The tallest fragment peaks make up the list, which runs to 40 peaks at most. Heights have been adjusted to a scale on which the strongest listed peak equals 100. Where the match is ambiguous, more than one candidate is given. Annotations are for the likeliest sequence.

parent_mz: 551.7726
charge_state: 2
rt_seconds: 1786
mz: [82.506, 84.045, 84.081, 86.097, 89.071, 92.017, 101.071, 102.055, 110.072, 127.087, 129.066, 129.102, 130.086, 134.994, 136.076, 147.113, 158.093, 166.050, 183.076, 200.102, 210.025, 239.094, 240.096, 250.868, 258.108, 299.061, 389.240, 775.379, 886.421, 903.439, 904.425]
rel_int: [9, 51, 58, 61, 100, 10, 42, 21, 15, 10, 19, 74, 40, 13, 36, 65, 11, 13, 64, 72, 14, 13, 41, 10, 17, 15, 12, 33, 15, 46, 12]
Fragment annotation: immonium E-H2O (84.045), immonium K-NH3 (84.081), immonium L/I (86.097), immonium Q (101.071), immonium E (102.055), y1-H2O (129.102), y1-NH3 (130.086), y1 (147.113), b2-NH3 (183.076), b2 (200.102), int(QE-H2O) (240.096), int(QE) (258.108), y3 (389.240), y6 (775.379), y7-NH3 (886.421), y7 (903.439)
Hits:
1. AQQEQELEK - 0.99
Calculated monoisotopic mass: 1101.5302 Da
Precursor mass error: +0.4 ppm
Matched intensity: 70%
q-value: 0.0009
Species: Danio rerio
Order taken from the database: A1-Q2, E4-E6, L7-E8

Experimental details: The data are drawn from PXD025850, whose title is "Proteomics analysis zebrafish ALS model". The sample comes from Danio rerio. Sample details: material: whole larvae; time: 6 days post fertilization. Protein cleavage by trypsin. Instrument | Q Exactive.